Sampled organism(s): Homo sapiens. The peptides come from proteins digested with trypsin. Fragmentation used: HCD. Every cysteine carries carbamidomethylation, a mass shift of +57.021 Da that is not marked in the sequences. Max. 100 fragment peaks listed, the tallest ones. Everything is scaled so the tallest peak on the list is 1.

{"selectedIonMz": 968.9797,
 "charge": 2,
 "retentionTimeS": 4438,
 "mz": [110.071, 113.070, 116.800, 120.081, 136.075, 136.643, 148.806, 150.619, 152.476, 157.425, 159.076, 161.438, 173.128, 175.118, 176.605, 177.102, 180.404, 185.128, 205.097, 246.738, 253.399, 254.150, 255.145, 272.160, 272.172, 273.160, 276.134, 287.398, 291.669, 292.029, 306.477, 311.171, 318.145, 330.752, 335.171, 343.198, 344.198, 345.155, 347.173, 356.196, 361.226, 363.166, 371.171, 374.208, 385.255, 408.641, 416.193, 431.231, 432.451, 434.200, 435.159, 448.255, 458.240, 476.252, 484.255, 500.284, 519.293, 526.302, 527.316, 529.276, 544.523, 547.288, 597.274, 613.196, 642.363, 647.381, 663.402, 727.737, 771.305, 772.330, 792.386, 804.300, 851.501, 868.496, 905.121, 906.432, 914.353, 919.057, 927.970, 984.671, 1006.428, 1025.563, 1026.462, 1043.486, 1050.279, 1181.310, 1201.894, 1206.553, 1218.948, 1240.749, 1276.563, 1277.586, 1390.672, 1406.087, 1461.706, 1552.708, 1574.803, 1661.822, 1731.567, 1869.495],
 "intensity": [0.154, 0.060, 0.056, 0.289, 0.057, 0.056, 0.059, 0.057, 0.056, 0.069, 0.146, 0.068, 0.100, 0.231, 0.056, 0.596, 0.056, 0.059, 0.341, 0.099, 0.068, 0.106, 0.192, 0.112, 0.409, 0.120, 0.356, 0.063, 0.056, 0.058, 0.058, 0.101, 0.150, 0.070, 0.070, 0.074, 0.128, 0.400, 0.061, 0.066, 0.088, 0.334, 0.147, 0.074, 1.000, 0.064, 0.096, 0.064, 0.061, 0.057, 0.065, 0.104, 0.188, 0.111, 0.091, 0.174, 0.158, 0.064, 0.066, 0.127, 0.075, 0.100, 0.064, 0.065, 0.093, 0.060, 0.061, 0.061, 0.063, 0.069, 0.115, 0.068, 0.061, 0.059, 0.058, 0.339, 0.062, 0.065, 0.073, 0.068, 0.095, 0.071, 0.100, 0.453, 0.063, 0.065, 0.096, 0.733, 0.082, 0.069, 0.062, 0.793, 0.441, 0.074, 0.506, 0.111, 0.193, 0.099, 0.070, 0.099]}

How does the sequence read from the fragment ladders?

The precursor's neutral mass is 1935.945 Da, given m/z 968.9797 and charge 2+.

Series: y; read from: C-terminus; start: water plus a proton (19.018):
y1 175.118: +156.100 = R
y2 272.172: +97.054 = P
y3 385.255: +113.083 = L/I
y4 500.284: +115.029 = D
y6 792.386: +292.102 = perhaps E + Y (order unknown)
y7 906.432: +114.046 = N
y8 1043.486: +137.054 = H
y9 1206.553: +163.067 = Y
y10 1277.586: +71.033 = A
y11 1390.672: +113.086 = L/I
y12 1461.706: +71.034 = A
y13 1574.803: +113.097 = L/I
y14 1661.822: +87.019 = S
From the last y ion up to MH+: 275.13 = perhaps F + Q, or K + M(+15.99) (order unknown)

b series, read from the N-terminus, beginning at a proton (1.007):
b2 205.097: +204.090 = perhaps F + G (order unknown)
b3 276.134: +71.037 = A
b4 363.166: +87.032 = S
b5 476.252: +113.086 = L/I
b6 547.288: +71.036 = A
b(n) 1552.708: +1005.420 = residues left unassigned
MH+ - H2O - last b ion: 366.23 = residues left unassigned

That gives [204.090]ASLALAYHN[292.102]DLPR; these steps do not settle the rest. Any L could be I.

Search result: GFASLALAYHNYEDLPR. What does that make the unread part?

The gap of 204.090 is GF, calculated 204.090.
The gap of 292.102 is YE, calculated 292.106.
The peptide's calculated mass is 1935.948 Da.

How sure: 0.99
Labelled peaks:
y1 175.118
y2 272.172
y3 385.255
y4 500.284
y6 792.386
y7 906.432
y8 1043.486
y9 1206.553
y10 1277.586
y11 1390.672
y12 1461.706
y13 1574.803
y14 1661.822
b2 205.097
b3 276.134
b4 363.166
b5 476.252
b6 547.288
b14 1552.708
y2-NH3 255.145
y8-NH3 1026.462
b4-H2O 345.155
b5-H2O 458.240
b6-H2O 529.276
b7-H2O 642.363
a2 177.102
a4 335.171
a5 448.255
a6 519.293
AS internal 159.076
LA internal 185.128
ASL-H2O internal 254.150
ASL internal 272.160
ASLA internal 343.198
Imm-H 110.071
Imm-F 120.081
Imm-Y 136.075